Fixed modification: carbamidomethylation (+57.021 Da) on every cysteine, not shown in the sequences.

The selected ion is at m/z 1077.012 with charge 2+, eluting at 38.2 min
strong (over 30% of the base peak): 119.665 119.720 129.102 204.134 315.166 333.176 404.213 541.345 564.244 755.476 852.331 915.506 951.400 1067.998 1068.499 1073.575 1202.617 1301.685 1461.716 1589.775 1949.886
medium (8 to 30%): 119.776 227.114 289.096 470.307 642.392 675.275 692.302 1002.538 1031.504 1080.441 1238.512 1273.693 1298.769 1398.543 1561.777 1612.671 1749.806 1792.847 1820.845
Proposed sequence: SRLLATLCSAEVCQCAEGK
Assignment confidence: secure, 99%
Mods: only the fixed ones; Monoisotopic mass: 2152.0075 Da; Intensity explained: 91%; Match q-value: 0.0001; Precursor neutral mass: 2152.009 Da; Residues the ladder does not order: S1-L4, G18-K19
Ions assigned: y1-H2O (129.102), y2 (204.134), b2-NH3 (227.114), internal-CQ (289.096), y3-H2O (315.166), y3 (333.176), y4 (404.213), b4 (470.307), b5 (541.345), y5 (564.244), b6 (642.392), y6-NH3 (675.275), y6 (692.302), b7 (755.476), y7 (852.331), b8 (915.506), y8 (951.400), b9 (1002.538), prec-H2O++ (1067.998), prec-NH3++ (1068.499), b10 (1073.575), y9 (1080.441), b11 (1202.617), y11 (1238.512), a12 (1273.693), b12 (1301.685), y12 (1398.543), b13 (1461.716), a14 (1561.777), b14 (1589.775), y14 (1612.671), b15 (1749.806), a16 (1792.847), b16 (1820.845), b17 (1949.886)

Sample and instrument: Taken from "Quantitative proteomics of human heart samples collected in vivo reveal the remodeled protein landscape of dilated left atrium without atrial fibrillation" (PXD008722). The sample under study is from Homo sapiens. Sample conditions: material: right atrium biopsy; clinical group: mitral valve regurgitation; fraction: 9. The proteins underwent trypsin digestion. Spectra were recorded on Q Exactive using HCD fragmentation.